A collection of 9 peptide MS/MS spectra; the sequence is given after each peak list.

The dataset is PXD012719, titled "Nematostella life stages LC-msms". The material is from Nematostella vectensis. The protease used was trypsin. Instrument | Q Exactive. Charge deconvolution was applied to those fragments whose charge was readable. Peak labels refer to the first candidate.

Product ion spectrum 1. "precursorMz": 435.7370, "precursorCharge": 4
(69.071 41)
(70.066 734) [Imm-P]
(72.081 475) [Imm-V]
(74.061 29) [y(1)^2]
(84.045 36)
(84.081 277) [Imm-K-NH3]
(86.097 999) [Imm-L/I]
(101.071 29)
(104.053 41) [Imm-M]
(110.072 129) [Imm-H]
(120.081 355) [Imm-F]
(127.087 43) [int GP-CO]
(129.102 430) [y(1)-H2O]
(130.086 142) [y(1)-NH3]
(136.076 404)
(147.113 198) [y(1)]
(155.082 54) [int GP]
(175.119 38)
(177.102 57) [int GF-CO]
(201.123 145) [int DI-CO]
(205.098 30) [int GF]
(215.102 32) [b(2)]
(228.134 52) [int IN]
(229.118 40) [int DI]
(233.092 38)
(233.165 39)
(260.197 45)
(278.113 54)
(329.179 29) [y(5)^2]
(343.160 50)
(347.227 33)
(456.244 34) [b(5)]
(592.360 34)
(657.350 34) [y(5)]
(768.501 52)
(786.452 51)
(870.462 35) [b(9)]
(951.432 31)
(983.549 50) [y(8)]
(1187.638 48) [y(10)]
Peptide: VDIAGPGFINVHMNKK, probability 0.90
Mods: none; Formula: C78H126N22O21S; Calculated monoisotopic mass: 1738.9189 Da; Mass error: +0.0 ppm; From protein: Arginine--tRNA ligase, cytoplasmic (NEMVEDRAFT_v1g229489, A7S644); Protein positions: 82-97; Organism: Nematostella vectensis

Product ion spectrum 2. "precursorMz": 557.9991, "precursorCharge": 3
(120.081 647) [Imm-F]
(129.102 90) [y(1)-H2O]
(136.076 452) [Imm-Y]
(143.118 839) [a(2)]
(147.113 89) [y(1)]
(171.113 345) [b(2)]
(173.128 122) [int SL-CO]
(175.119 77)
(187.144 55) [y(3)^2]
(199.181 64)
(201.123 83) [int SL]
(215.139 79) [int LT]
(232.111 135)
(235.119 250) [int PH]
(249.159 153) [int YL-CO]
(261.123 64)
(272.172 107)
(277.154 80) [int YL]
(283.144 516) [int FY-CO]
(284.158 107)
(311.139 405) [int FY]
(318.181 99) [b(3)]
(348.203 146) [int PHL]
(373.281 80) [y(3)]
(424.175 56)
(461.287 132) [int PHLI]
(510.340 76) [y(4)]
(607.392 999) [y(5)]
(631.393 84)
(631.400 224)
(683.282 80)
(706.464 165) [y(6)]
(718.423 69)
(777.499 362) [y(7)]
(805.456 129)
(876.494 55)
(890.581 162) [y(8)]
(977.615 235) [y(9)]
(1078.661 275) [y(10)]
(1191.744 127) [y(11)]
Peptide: AVFYLTSLAVPHLIK, probability 0.99
Mods: none; Formula: C82H130N18O19; Calculated monoisotopic mass: 1670.9760 Da; Mass error: -0.3 ppm; From protein: Ketoreductase domain-containing protein (NEMVEDRAFT_v1g96329, A7RWS5); Protein positions: 112-126; Organism: Nematostella vectensis

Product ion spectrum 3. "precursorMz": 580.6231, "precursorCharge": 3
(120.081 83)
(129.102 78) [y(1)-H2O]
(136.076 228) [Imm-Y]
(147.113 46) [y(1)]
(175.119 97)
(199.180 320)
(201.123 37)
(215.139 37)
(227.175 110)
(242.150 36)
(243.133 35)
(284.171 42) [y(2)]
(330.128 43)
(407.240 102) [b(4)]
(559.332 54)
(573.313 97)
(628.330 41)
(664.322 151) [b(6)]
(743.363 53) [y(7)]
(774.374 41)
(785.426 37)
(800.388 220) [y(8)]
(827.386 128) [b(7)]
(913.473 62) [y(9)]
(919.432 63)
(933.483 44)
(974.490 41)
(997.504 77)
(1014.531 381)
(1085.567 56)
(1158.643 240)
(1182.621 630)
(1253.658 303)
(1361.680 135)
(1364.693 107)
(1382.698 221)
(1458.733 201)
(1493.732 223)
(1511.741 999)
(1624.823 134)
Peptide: HLGVPC[Carbamidomethyl]YLGSGSVEHK, probability 0.90
Mods: carbamidomethylation on C6; Formula: C76H118N22O23S; Calculated monoisotopic mass: 1738.8461 Da; Mass error: +0.8 ppm; From protein: non-specific serine/threonine protein kinase (NEMVEDRAFT_v1g12051, A7SXP0); Protein positions: 102-117; Organism: Nematostella vectensis

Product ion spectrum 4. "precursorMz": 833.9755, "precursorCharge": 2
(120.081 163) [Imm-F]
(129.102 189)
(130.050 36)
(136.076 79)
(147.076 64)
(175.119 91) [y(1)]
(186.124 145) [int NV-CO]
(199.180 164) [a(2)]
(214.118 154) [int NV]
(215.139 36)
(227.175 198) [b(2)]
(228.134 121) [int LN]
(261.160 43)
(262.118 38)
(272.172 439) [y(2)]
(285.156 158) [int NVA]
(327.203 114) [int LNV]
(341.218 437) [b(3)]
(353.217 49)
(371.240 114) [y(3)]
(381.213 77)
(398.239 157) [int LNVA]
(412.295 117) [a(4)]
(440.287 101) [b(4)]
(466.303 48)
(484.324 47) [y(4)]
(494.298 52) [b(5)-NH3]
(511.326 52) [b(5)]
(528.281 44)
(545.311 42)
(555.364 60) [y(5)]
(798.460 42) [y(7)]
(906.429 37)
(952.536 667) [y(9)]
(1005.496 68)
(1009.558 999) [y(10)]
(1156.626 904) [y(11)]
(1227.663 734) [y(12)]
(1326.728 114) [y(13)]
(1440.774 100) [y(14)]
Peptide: ILNVAFGPGGWALVPR, probability 0.99
Mods: none; Formula: C80H123N21O18; Calculated monoisotopic mass: 1665.9355 Da; Mass error: +0.6 ppm; From protein: Uncharacterized protein (NEMVEDRAFT_v1g248027, A7SXZ9); Protein positions: 115-130; Organism: Nematostella vectensis

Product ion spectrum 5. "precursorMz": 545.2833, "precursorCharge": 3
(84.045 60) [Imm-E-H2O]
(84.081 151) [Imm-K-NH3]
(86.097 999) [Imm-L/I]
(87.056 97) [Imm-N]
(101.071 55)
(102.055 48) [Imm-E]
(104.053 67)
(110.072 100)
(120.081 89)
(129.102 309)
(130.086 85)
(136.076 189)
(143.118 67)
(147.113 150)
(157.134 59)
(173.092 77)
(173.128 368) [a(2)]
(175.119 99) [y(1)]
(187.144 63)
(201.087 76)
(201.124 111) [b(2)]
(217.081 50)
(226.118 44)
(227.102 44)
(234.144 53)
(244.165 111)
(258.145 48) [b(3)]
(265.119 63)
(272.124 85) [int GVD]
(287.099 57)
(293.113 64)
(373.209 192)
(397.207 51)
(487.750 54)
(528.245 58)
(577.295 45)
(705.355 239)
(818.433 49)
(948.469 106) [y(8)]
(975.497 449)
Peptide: SLGVDTLSSENDIKR, probability 0.90
Mods: none; Formula: C67H116N20O27; Calculated monoisotopic mass: 1632.8319 Da; Mass error: -2.3 ppm

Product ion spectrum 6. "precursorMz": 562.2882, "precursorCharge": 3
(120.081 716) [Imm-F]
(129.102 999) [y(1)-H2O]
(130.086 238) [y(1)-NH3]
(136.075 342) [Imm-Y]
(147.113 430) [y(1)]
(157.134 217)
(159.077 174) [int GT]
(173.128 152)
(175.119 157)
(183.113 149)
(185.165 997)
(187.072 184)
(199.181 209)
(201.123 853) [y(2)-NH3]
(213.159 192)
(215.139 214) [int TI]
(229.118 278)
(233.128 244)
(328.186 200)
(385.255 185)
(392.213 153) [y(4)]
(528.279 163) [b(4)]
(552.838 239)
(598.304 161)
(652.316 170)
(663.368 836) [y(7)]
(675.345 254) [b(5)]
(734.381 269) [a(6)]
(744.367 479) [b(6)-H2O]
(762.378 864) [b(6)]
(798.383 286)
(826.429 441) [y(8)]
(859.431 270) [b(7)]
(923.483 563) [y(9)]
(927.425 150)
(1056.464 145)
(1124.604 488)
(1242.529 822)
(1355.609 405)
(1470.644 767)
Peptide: LREEFSPYGTISSAK, probability 0.99
Mods: none; Formula: C75H117N19O25; Calculated monoisotopic mass: 1683.8468 Da; Mass error: -2.4 ppm; From protein: Polyadenylate-binding protein (NEMVEDRAFT_v1g230864, A7SSV8); Protein positions: 313-327; Organism: Nematostella vectensis

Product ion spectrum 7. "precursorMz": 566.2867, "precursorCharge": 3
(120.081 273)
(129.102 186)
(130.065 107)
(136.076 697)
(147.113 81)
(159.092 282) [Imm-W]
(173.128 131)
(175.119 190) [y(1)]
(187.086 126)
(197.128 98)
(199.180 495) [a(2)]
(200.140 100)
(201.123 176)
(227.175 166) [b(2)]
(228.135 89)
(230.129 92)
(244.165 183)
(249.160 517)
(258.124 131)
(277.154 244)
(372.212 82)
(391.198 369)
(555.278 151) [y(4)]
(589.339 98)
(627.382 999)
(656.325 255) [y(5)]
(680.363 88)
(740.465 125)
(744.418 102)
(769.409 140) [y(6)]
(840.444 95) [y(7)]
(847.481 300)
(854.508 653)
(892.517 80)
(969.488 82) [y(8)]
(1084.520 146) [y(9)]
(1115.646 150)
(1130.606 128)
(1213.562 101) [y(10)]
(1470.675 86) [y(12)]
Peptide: LIAWEDEALTGWHR, probability 0.99
Mods: none; Formula: C78H113N21O22; Calculated monoisotopic mass: 1695.8369 Da; Mass error: +0.8 ppm; From protein: F5/8 type C domain-containing protein (NEMVEDRAFT_v1g240756, A7RUB8); Protein positions: 508-521; Organism: Nematostella vectensis

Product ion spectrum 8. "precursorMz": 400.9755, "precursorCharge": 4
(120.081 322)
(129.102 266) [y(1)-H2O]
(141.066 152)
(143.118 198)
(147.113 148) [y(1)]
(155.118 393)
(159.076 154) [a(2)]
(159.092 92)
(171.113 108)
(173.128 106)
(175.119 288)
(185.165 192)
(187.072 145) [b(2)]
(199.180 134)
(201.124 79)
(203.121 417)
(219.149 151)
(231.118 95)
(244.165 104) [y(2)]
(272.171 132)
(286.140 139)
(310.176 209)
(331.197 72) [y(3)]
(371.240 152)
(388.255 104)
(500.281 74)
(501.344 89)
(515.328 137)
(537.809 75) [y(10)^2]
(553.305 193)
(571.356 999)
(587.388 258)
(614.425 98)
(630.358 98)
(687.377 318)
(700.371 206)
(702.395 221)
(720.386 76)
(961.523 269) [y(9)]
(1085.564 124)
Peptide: GEAVGLLGSLHHVSPK, probability 0.90
Mods: none; Formula: C71H117N21O21; Calculated monoisotopic mass: 1599.8733 Da; Mass error: -0.2 ppm; From protein: Integrator complex subunit 4 (NEMVEDRAFT_v1g173580, A7SRN6); Protein positions: 203-218; Organism: Nematostella vectensis

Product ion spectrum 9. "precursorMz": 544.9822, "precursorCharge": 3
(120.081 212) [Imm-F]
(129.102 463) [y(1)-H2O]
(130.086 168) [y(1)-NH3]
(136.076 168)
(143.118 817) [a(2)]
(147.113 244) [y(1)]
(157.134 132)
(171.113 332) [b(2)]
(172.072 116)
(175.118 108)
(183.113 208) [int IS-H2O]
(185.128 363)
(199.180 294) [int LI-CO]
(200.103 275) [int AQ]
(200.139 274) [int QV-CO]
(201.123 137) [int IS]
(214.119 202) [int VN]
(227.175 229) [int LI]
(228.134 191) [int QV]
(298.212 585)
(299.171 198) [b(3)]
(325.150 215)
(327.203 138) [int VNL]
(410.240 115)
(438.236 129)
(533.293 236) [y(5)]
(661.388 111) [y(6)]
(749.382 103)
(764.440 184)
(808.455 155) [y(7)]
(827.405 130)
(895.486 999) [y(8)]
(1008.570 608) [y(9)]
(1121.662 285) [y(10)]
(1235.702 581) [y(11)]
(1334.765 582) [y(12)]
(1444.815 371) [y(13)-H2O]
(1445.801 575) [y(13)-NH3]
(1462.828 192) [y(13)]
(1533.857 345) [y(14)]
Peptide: VAQVNLISFKGESLK, probability 0.99
Mods: none; Formula: C74H125N19O22; Calculated monoisotopic mass: 1631.9247 Da; Mass error: +0.1 ppm; From protein: Ran GTPase-activating protein 1 (NEMVEDRAFT_v1g218953, A7SXB3); Protein positions: 20-34; Organism: Nematostella vectensis